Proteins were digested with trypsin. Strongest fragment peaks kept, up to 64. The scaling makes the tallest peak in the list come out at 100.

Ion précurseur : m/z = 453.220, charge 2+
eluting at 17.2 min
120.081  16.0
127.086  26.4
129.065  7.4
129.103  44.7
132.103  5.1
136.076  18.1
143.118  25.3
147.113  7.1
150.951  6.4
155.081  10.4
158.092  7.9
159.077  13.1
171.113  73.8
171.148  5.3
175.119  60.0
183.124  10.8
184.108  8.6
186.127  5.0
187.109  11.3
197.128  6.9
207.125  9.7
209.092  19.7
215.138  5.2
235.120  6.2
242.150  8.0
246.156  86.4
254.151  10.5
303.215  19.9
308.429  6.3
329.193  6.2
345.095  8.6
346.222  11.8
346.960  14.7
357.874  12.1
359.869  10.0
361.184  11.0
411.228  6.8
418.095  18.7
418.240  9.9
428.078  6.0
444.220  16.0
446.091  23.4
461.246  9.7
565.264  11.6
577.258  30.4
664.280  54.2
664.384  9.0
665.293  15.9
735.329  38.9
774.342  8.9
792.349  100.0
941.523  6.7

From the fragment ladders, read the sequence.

Precursor m/z 453.220 at 2+ works out to 904.425 Da neutral mass.

y fragments, read from the C-terminus, starting with one water and one proton (19.018):
y1 175.119: +156.101 = R
y2 246.156: +71.037 = A
y3 361.184: +115.028 = D
y5 577.258: +216.074 = a gap (could be C + L/I, or D + T, or E + S, in either order)
y7 735.329: +158.071 = a gap (could be A + S, or G + T, in either order)
y8 792.349: +57.020 = G
From the last y ion to the intact peptide (MH+): 113.08 = L/I

b fragments, read from the N-terminus, starting with one proton (1.007):
b2 171.113: +170.106 = a gap (could be A + V, or G + L/I, in either order)
b3 242.150: +71.037 = A

Between the cleavages of b 242.150 and y 577.258, by the precursor mass: 87.03 = S

The steps fix LGAS(216.074 Da)DAR, where a mass stands for residues that they leave open. Each L may be isoleucine.

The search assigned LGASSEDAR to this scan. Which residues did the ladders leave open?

216.074 = SE (calculated 216.075)
Its calculated mass is 904.425 Da, and the precursor gives 904.425.

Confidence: very high, 99%
Fragment matches: 175.119 is y1 | 246.156 is y2 | 361.184 is y3 | 577.258 is y5 | 735.329 is y7 | 792.349 is y8 | 171.113 is b2 | 242.150 is b3 | 158.092 is y1-NH3 | 774.342 is y8-H2O | 143.118 is a2 | 129.065 is internal GA | 159.077 is internal AS